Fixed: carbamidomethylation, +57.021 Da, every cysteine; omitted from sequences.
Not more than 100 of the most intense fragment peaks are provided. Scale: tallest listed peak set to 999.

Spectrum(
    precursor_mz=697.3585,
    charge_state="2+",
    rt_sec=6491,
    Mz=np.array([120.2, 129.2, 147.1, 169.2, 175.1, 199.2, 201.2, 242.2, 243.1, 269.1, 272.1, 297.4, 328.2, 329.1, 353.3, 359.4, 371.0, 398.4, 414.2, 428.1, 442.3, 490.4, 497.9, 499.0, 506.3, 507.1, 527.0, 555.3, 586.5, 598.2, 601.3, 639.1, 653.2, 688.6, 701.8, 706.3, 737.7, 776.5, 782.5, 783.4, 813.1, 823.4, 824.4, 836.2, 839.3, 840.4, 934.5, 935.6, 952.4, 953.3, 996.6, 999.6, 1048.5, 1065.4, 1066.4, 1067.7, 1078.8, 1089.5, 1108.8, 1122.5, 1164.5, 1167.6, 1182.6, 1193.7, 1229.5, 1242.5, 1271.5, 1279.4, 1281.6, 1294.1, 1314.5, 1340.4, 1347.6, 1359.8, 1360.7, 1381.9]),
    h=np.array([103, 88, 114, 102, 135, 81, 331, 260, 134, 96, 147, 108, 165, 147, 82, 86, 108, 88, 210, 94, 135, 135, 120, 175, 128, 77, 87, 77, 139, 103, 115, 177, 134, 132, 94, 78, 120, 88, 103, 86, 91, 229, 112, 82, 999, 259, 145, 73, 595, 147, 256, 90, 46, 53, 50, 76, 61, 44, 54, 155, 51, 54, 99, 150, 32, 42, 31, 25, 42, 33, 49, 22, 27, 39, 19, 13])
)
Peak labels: 175.1 y1+, 506.3 y4+, 653.2 y5+, 782.5 y6+, 839.3 y7+, 952.4 y8+, 1065.4 y9+, 1122.5 y10+, 1193.7 y11+, 201.2 b2+, 272.1 b3+, 442.3 b5+, 555.3 b6+, 934.5 y8-H2O+, 1048.5 y9-NH3+, 414.2 a5+, 688.6 precursor-H2O++, 120.2 F immonium, 840.4 y7+ isotope, 953.3 y8+ isotope
Candidate peptides:
- AEAGLLGEFP[Oxidation]AFR (moderate)

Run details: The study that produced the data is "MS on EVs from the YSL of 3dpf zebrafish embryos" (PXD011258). The sample was obtained from Danio rerio. Sample conditions: material: extracellular vesicles. Proteolysis: trypsin. Measured on LTQ Orbitrap (HCD). Fragments were measured at unit resolution, so match them within 0.5 m/z.